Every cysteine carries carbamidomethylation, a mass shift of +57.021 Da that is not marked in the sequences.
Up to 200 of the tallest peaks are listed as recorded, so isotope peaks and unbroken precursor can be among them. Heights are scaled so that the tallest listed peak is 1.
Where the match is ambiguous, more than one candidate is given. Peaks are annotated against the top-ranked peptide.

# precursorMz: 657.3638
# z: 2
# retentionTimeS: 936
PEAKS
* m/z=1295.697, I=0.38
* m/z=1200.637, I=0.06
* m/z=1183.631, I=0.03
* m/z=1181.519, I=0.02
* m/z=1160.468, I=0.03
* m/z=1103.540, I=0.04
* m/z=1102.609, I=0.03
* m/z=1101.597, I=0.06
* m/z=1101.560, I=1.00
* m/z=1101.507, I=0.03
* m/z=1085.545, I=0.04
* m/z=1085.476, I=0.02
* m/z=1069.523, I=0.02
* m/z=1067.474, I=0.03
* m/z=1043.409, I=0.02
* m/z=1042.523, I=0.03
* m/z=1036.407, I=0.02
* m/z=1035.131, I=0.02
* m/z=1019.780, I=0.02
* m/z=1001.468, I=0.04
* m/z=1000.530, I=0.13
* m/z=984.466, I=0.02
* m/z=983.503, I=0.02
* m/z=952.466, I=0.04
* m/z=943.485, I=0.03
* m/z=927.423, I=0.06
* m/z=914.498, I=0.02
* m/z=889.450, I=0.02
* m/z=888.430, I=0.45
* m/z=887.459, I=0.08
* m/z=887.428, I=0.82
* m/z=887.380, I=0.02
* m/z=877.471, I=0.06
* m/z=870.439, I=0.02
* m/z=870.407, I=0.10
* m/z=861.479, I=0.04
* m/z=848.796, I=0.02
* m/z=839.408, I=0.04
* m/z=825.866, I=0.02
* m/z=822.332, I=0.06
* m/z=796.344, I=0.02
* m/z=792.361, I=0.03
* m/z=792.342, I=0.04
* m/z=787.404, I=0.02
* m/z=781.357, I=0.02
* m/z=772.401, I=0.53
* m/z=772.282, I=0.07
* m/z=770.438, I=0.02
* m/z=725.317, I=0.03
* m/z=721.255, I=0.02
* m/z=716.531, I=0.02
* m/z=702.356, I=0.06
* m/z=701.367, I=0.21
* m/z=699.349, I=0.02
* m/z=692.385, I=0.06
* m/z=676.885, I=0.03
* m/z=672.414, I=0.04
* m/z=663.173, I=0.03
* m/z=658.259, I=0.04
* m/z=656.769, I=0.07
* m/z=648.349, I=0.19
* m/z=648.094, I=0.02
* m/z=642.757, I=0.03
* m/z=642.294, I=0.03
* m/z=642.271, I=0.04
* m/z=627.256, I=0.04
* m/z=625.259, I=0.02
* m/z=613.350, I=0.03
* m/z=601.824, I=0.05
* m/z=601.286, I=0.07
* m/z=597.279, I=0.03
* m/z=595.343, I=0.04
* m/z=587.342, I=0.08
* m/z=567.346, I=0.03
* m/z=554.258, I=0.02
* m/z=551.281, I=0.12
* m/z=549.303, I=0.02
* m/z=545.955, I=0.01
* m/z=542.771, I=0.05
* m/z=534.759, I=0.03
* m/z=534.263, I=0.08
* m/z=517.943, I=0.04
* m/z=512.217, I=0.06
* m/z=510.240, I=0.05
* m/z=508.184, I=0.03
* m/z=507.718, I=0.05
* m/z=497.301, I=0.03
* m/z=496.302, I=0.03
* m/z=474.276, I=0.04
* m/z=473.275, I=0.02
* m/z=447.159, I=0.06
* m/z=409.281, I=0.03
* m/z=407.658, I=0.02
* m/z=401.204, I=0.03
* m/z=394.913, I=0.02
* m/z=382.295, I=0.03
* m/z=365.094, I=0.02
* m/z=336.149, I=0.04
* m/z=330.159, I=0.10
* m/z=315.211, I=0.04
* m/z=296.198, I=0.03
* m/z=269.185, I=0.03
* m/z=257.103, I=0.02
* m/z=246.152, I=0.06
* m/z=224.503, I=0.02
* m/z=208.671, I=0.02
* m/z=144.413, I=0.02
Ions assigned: 1101.56 y10, 887.43 y8, 772.40 y7, 888.43 y8 M+1, 701.37 y6, 648.35 p-H2O^2, 1000.53 y9, 551.28 y10^2, 870.41 y8-NH3, 246.15 y2, 1200.64 y11, 542.77 y10-NH3^2, 595.34 b6-H2O, 401.20 internal TLDA, 613.35 b6, 296.20 b3-H2O, 409.28 b4-H2O, 473.28 y4, 983.50 y9-NH3
Proposed sequence: IVTLDANNNIAR (confident)
Mods: none; Formula: C55H96N18O19; Calculated mass: 1312.7099 Da; Share of listed intensity explained: 54%; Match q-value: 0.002; Protein: TonB-dependent receptor (CC_3146, Q9A3Q6)

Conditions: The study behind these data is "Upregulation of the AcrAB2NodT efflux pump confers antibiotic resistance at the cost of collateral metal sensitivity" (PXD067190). The sample originates from Caulobacter vibrioides. Sample details: material: whole cells (total protein fraction). Proteolysis: trypsin. Recorded on timsTOF Pro.